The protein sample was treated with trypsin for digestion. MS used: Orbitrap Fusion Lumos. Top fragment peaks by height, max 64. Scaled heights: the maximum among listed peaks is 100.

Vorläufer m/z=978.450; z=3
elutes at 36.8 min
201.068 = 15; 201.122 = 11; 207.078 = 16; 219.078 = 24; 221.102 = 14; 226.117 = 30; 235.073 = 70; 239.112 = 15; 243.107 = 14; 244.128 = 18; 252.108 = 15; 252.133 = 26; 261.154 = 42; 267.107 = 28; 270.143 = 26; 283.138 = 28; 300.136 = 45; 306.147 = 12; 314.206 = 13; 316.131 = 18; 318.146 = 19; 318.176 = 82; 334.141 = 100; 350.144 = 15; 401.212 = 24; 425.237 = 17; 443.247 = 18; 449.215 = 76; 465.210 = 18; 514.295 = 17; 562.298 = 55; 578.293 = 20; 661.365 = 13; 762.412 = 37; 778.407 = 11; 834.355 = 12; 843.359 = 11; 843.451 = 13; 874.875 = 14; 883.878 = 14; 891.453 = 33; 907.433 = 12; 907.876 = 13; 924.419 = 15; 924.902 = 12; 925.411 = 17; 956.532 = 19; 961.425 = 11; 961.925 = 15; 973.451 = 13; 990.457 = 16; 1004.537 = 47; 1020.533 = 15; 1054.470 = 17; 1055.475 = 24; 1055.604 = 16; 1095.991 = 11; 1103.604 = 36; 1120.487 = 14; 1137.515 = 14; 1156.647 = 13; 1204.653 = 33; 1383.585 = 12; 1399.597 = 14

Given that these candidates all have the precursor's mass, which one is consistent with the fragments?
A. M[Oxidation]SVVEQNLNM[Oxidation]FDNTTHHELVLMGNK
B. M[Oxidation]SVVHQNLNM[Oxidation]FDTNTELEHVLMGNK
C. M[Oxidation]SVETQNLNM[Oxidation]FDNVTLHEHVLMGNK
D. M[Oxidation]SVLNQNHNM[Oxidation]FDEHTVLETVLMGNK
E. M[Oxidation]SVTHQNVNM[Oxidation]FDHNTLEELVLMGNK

Select D (M[Oxidation]SVLNQNHNM[Oxidation]FDEHTVLETVLMGNK). How many b and y ions does each candidate match? 7 for A, 7 for B, 7 for C, 13 for D and 7 for E.

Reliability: very strong
Fragment annotation: y2+ at 261.15; y3+ at 318.18; y4+ at 449.22; y5+ at 562.30; y6+ at 661.37; y7+ at 762.41; y8+ at 891.45; y9+ at 1004.54; y10+ at 1103.60; y11+ at 1204.65; b2+ at 235.07; b3+ at 334.14; b9+ at 1054.47; y2-NH3+ at 244.13; b3-CH4SO+ at 270.14; b3-H2O+ at 316.13; b12-CH4SO+ at 1399.60; a2+ at 207.08; a3+ at 306.15; TV internal at 201.12; HT-H2O internal at 221.10; HT internal at 239.11; NQ internal at 243.11; NH internal at 252.11; EH internal at 267.11; TVL internal at 314.21; TVLE internal at 443.25